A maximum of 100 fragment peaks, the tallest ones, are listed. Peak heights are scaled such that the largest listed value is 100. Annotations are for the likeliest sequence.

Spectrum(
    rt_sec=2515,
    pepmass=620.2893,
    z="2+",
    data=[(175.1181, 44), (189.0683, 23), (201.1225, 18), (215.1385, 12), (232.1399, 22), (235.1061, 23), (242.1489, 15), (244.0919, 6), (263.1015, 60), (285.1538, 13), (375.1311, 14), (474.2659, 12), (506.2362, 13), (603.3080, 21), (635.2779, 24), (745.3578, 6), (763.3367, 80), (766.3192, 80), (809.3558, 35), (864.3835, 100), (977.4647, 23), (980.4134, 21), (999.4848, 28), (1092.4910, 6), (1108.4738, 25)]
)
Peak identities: 175.1181 y1, 232.1399 y2, 474.2659 y4, 603.3080 y5, 763.3367 y6, 864.3835 y7, 977.4647 y8, 1092.4910 y9, 263.1015 b2, 235.1061 a2, 215.1385 internal-LT
Suggested sequence: FDLTC(cam)EEIGR, probability 0.99
Mods: carbamidomethylation on C5 | Elemental formula: C52H82N14O19S | Mass error: +3.2 ppm | Bond coverage: 8 of 9 | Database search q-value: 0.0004 | Precursor neutral mass: 1238.564 Da

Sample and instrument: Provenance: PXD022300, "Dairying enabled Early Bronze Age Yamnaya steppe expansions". Recorded for this sample: organism: Homo sapiens; material: dental calculus (ancient). Enzyme used for proteolysis: trypsin. Instrument | Q Exactive HF.